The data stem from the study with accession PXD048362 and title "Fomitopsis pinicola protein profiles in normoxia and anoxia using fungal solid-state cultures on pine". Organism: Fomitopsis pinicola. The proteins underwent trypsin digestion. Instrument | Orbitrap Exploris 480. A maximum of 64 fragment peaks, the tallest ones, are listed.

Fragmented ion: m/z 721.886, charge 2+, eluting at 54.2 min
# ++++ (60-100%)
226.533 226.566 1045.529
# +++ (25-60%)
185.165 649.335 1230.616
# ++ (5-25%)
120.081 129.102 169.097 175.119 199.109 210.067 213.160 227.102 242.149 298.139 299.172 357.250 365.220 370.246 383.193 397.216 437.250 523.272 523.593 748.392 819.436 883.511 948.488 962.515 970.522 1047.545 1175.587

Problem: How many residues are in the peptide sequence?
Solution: Its length is 14 residues.

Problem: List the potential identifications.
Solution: LVGGAPEAVPDVYR 0.99

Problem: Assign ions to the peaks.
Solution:
internal-AP 169.10
y1 175.12
a2 185.17
internal-PE-CO 199.11
b2 213.16
internal-PE 227.10
internal-APE 298.14
internal-AVPD 383.19
y3 437.25
y9^2 523.27
y5 649.34
y6 748.39
y7 819.44
y8 948.49
y9 1045.53
y12 1230.62

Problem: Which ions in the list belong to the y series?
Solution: y1, y3, y5, y6, y7, y8, y9 and y12.

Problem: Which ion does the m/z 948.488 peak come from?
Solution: m/z 948.488 is labelled y8, which refers to the last 8 residues (EAVPDVYR), charge 1+.

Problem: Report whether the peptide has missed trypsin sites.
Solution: It has none.